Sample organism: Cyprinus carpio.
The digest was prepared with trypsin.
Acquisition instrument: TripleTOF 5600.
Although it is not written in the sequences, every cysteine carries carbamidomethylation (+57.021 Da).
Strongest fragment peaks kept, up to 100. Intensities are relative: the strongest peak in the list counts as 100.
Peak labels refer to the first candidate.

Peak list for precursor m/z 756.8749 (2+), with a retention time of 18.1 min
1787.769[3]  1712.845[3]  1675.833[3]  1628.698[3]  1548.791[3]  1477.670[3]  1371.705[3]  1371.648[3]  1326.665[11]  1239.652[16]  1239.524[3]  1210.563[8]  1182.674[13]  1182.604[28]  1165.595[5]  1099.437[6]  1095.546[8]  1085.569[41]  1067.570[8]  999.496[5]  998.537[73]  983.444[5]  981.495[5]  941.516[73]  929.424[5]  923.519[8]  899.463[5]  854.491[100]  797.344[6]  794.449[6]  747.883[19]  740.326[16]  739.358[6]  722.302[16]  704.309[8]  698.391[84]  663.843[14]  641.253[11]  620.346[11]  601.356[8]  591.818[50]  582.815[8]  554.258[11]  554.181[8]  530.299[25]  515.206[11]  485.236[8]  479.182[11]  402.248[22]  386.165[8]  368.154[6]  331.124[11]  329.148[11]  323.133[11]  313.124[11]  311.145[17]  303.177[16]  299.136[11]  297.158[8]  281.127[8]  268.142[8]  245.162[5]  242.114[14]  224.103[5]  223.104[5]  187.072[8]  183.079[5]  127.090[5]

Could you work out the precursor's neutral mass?
The m/z less the proton mass (1.00728), all multiplied by 2, is 1511.735 Da.

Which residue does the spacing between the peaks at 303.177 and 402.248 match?
The match is valine (V): gap 99.071, residue mass 99.068.

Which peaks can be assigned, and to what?
b2 at 187.072 | internal SGP-H2O at 224.103 | internal SGP at 242.114 | internal PAGA at 297.158 | internal GPSG at 299.136 | y3 at 303.177 | b4 at 331.124 | y4 at 402.248 | internal PSGSVG at 485.236 | b6 at 515.206 | y6 at 530.299 | y14-H2O^2 at 582.815 | y14^2 at 591.818 | b8-H2O at 641.253 | y16^2 at 663.843 | y8 at 698.391 | b9-H2O at 740.326 | p-H2O^2 at 747.883 | b10-H2O at 797.344 | y10 at 854.491 | y11-H2O at 923.519 | y11 at 941.516 | y12-NH3 at 981.495 | b12 at 983.444 | y12 at 998.537 | y13-H2O at 1067.570 | y13 at 1085.569 | y14-NH3 at 1165.595 | y14 at 1182.604 | b15 at 1210.563 | y15 at 1239.652 | y16 at 1326.665

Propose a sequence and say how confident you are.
{"GESGPSGSVGPAGAVGAR": "99%"}

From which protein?
Collagen alpha-2(I) chain (col1a2, A0A9Q9Z7P8), residues 969 to 986; the same sequence is also encoded elsewhere (other genes: 24).

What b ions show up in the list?
b2, b4, b6, b12 and b15.

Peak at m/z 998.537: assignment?
It is y12 at m/z 998.537: the last 12 residues (GSVGPAGAVGAR), charge 1+.